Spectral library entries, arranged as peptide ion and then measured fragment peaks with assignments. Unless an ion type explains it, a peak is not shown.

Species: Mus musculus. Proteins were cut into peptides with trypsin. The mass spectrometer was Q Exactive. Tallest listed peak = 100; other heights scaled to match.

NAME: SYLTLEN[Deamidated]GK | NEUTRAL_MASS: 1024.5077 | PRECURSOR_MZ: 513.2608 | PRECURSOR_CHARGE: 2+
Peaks
peak 775.420 22 = y7 / peak 757.412 4 = y7-18 / peak 662.336 25 = y6 / peak 561.286 10 = y5 / peak 448.203 10 = y4 / peak 430.195 7 = y4-18 / peak 319.162 20 = y3 / peak 251.103 31 = b2 / peak 223.108 100 = a2 / peak 215.139 10 = internal LT /
peak 204.134 16 = y2 / peak 197.128 4 = internal LT-18 / peak 187.144 11 = internal LT-28 / peak 187.108 3 = y2-17 / peak 147.113 10 = y1 / peak 136.076 27 = imm Y / peak 130.086 6 = y1-17 / peak 129.102 19 = y1-18 / peak 102.055 5 = imm E
$$$$
P(correct): 99%

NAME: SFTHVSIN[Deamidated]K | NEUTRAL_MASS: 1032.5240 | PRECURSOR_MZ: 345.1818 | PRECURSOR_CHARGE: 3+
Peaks
peak 698.383 9 = y6 / peak 561.325 20 = y5 / peak 473.752 6 = y8(2+) / peak 462.254 13 = y4 / peak 425.214 6 = internal THVS / peak 400.219 24 = y7(2+) / peak 386.182 6 = internal FTH / peak 375.223 24 = y3 / peak 349.695 29 = y6(2+) / peak 338.182 10 = internal THV /
peak 262.140 100 = y2 / peak 244.129 16 = y2-18 / peak 207.113 90 = a2 / peak 147.113 56 = y1 / peak 130.087 27 = y1-17 / peak 129.102 46 = y1-18 / peak 120.081 63 = imm F / peak 110.072 26 = imm H
$$$$
P(correct): 99%

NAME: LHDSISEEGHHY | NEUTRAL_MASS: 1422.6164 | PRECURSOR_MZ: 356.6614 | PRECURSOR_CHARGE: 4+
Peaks
peak 642.262 51 = y5 / peak 624.250 23 = y5-18 / peak 513.221 30 = y4 / peak 461.188 16 = internal EGHH / peak 453.210 49 = b4 / peak 435.202 17 = b4-18 / peak 429.672 33 = y7(2+) / peak 377.152 37 = y6-18(2+) / peak 366.176 44 = b3 / peak 319.140 47 = y2 /
peak 312.630 27 = y5-18(2+) / peak 251.150 54 = b2 / peak 182.081 14 = y1 / peak 136.076 53 = imm Y / peak 110.072 100 = imm H / peak 102.056 19 = imm E
$$$$
P(correct): 99%